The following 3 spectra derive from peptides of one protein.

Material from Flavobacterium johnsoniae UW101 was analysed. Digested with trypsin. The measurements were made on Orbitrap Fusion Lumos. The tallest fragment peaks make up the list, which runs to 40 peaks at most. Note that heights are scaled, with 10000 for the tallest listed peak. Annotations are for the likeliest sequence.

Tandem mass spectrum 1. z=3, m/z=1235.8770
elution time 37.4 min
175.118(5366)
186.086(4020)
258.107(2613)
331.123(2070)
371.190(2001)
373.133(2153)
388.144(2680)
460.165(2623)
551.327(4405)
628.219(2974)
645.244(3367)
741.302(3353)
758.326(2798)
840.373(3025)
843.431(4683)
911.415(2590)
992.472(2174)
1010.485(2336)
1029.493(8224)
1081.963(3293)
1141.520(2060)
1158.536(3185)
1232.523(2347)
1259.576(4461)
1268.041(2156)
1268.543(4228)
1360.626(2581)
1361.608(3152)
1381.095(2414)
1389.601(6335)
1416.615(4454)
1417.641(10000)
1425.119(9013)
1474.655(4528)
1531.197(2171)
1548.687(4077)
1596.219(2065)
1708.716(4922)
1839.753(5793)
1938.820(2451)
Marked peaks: 175.118 y1, 551.327 y4, 843.431 y6, 1029.493 y8, 1158.536 y9, 1259.576 y10, 1360.626 y11, 1417.641 y12, 1548.687 y13, 1708.716 y14, 1839.753 y15, 1938.820 y16, 1081.963 y18²⁺, 1232.523 y21²⁺, 1268.041 y22²⁺, 1389.601 y25²⁺, 1425.119 y26²⁺, 1474.655 y27²⁺, 1531.197 y28²⁺, 186.086 b2, 388.144 b4, 645.244 b6, 758.326 b7, 1381.095 y25-NH3²⁺, 1416.615 y26-NH3²⁺, 628.219 b6-NH3, 741.302 b7-NH3, 840.373 b8-NH3, 258.107 int(QE), 331.123 int(SDQ), 371.190 int(QEL), 373.133 int(DQE), 460.165 int(SDQE), 1268.543 y22²⁺ iso1
Interpretation: ANSDQELVAGSVAATEHSVMC(+57.02)MGTTEGEYETFKR (prob. 0.99)

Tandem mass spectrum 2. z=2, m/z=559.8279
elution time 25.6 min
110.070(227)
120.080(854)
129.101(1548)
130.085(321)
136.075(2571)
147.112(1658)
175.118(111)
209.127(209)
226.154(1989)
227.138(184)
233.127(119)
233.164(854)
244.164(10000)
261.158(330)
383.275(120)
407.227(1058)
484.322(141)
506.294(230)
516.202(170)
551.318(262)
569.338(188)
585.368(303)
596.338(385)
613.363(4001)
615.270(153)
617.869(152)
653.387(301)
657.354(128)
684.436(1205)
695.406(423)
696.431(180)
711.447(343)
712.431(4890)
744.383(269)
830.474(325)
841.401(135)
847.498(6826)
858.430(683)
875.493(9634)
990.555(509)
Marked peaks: 147.112 y1, 244.164 y2, 407.227 y3, 506.294 y4, 383.275 b3, 484.322 b4, 613.363 b5, 712.431 b6, 875.493 b7, 129.101 y1-H2O, 130.085 y1-NH3, 226.154 y2-H2O, 227.138 y2-NH3, 596.338 b5-NH3, 695.406 b6-NH3, 585.368 a5, 684.436 a6, 847.498 a7, 551.318 parent-NH3²⁺, 136.075 imm(Y)
Interpretation: RLITEVYPK (prob. 0.99)

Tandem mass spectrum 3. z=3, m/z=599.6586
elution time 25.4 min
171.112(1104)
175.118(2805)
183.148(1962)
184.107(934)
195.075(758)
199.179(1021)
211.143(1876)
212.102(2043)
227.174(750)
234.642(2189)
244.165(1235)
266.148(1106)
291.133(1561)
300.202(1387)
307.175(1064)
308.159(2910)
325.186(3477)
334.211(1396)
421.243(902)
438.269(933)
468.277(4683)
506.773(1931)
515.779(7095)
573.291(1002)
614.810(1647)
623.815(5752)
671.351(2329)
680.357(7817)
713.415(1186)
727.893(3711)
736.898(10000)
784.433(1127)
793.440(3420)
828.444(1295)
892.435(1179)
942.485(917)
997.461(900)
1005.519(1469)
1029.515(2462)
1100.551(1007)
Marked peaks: 175.118 y1, 468.277 y3, 234.642 y3²⁺, 515.779 y8²⁺, 573.291 y9²⁺, 623.815 y10²⁺, 680.357 y11²⁺, 736.898 y12²⁺, 793.440 y13²⁺, 212.102 b2, 325.186 b3, 438.269 b4, 506.773 y8-H2O²⁺, 614.810 y10-H2O²⁺, 671.351 y11-H2O²⁺, 727.893 y12-H2O²⁺, 784.433 y13-H2O²⁺, 195.075 b2-NH3, 307.175 b3-H2O, 308.159 b3-NH3, 421.243 b4-NH3, 184.107 a2, 183.148 int(PL-CO), 199.179 int(LL-CO), 211.143 int(PL), 227.174 int(LL)
Interpretation: NPLLLTDGYKVDHRR (prob. 0.99)

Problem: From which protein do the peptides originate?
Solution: Nicotinamide phosphoribosyltransferase (Fjoh_0745, A5FLZ1).

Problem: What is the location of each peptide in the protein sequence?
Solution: NPLLLTDGYKVDHRR (2-16), ANSDQELVAGSVAATEHSVMCMGTTEGEYETFKR (224-257), RLITEVYPK (257-265).

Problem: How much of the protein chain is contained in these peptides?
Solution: They account for 57 of the protein's 489 residues (12%).